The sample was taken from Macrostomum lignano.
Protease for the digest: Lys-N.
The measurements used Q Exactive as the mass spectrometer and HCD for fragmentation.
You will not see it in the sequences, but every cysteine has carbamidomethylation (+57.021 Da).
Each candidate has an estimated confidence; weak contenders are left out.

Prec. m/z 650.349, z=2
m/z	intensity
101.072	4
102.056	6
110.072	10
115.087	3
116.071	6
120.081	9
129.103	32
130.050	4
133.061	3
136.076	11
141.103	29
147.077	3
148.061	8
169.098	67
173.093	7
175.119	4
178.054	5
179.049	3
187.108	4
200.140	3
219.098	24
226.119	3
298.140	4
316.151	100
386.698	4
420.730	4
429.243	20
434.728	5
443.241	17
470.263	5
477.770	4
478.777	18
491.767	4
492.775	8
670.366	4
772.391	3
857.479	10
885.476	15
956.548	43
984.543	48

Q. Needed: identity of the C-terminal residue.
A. E (glutamate).

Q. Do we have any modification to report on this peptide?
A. Modifications to report: none.

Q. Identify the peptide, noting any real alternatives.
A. KNRVCNLVPAE
Confidence: almost certain, 99%

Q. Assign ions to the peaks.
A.
102.056 → immonium E
130.050 → y1-H2O
141.103 → internal PA-CO
148.061 → y1
169.098 → internal PA
219.098 → y2
226.119 → b2-NH3
298.140 → y3-H2O
316.151 → y3
386.698 → b6^2
434.728 → b7-NH3^2
443.241 → b7^2
492.775 → b8^2
772.391 → b6
857.479 → a7
885.476 → b7
956.548 → a8
984.543 → b8

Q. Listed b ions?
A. b6, b7 and b8.

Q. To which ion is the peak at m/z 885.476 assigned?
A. The m/z 885.476 peak is b7, meaning the first 7 residues (KNRVCNL), charge 1+.